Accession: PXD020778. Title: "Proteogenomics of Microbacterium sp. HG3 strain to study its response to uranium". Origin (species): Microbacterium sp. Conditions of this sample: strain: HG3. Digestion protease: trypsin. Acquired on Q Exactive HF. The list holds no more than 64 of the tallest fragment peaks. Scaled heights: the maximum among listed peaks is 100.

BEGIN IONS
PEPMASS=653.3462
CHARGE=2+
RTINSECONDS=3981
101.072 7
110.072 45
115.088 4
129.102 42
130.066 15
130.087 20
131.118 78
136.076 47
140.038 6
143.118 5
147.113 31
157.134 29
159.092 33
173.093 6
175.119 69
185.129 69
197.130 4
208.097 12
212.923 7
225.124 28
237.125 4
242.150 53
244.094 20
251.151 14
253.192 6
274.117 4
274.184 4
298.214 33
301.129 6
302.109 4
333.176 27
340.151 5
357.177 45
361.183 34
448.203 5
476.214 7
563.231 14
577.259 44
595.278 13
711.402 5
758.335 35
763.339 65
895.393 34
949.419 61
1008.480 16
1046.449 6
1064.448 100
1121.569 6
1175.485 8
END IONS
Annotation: 147.11: y(1); 333.18: y(3); 448.20: y(4); 595.28: y(5); 758.34: y(6); 895.39: y(7); 1008.48: y(8); 1121.57: y(9); 185.13: b(2); 298.21: b(3); 129.10: y(1)-H2O; 130.09: y(1)-NH3; 577.26: y(5)-H2O; 157.13: a(2); 110.07: imm. H; 136.08: imm. Y
Candidate: IALLHYFDGEK, 99%
Mods: none
Elemental formula: C62H92N14O17
Theoretical neutral mass: 1304.6765 Da
Intensity explained: 40%
Backbone bonds with an ion: 8 of 10
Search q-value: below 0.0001
Protein: 50S ribosomal protein L2 (rplB, A0ACD4B3S3)
Protein positions: 92-102
Likely co-fragmented peptide: LQDWWTDADR [z=2] - 175.12: y(1); 242.15: b(2); 357.18: b(3); 361.18: y(3); 476.21: y(4); 763.34: y(6); 949.42: y(7); 1064.45: y(8)